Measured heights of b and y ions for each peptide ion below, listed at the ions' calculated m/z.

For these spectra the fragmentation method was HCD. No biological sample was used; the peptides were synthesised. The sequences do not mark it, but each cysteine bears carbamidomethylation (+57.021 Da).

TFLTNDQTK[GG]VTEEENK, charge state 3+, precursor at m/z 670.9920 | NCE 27
[147.113,7] = y1, [249.123,59] = b2,
[261.156,21] = y2, [362.207,10] = b3,
[390.198,6] = y3, [463.255,3] = b4,
[519.241,14] = y4, [545.772,4] = y8^2+,
[582.288,4] = b9^2+, [596.296,3] = y9^2+,
[648.284,15] = y5, [717.839,8] = y11^2+,
[749.331,57] = y6, [774.860,24] = y12^2+,
[825.384,55] = y13^2+, [848.400,39] = y7,
[881.926,100] = y14^2+, [955.461,8] = y15^2+,
[1090.537,11] = y8, [1191.585,10] = y9,
[1319.644,6] = y10, [1434.671,4] = y11

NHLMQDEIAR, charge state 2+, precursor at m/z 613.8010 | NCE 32
[175.119,11] = y1, [246.156,4] = y2,
[252.109,100] = b2, [359.240,7] = y3,
[365.193,36] = b3, [366.188,3] = y6^2+,
[488.283,19] = y4, [496.234,5] = b4,
[556.779,26] = y9^2+, [603.310,11] = y5,
[731.368,24] = y6, [739.319,2] = b6,
[862.409,98] = y7, [868.362,3] = b7,
[975.493,91] = y8, [981.446,1] = b8

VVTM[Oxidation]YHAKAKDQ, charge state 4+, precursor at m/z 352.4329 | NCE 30
[147.076,48] = y1, [199.144,13] = b2,
[262.103,33] = y2, [330.687,13] = y6^2+,
[390.198,19] = y3, [399.217,76] = y7^2+,
[403.529,10] = y10^3+, [461.235,49] = y4,
[480.749,83] = y8^2+, [554.266,59] = y9^2+,
[589.330,38] = y5, [604.790,100] = y10^2+,
[660.367,63] = y6, [797.426,26] = y7,
[960.490,15] = y8

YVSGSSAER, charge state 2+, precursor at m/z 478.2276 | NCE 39
[175.119,24] = y1, [263.139,7] = b2,
[304.162,2] = y2, [375.199,3] = y3,
[462.231,5] = y4, [549.263,5] = y5,
[606.284,14] = y6, [693.316,100] = y7,
[792.385,11] = y8

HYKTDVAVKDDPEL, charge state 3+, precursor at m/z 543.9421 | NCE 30
[132.102,94] = y1, [261.145,2] = y2,
[301.130,75] = b2, [323.153,35] = b5^2+,
[358.197,35] = y3, [372.687,33] = b6^2+,
[408.211,20] = y7^2+, [429.224,8] = b3,
[457.740,15] = b8^2+, [473.224,4] = y4,
[521.788,4] = b9^2+, [530.272,9] = b4,
[579.301,24] = b10^2+, [636.815,100] = b11^2+,
[645.299,24] = b5, [665.348,3] = y12^2+,
[685.341,43] = b12^2+, [716.346,21] = y6,
[749.862,88] = b13^2+, [815.415,34] = y7,
[886.452,22] = y8, [914.473,27] = b8,
[985.520,3] = y9, [1272.622,3] = b11

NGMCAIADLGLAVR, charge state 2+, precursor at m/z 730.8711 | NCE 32
[172.072,30] = b2, [175.119,14] = y1,
[274.187,5] = y2, [303.112,40] = b3,
[345.224,8] = y3, [458.309,4] = y4,
[463.143,6] = b4, [515.330,21] = y5,
[534.180,8] = b5, [579.819,2] = y11^2+,
[628.414,53] = y6, [647.264,2] = b6,
[743.441,32] = y7, [814.478,100] = y8,
[927.562,60] = y9, [998.599,51] = y10,
[1158.630,59] = y11, [1289.670,3] = y12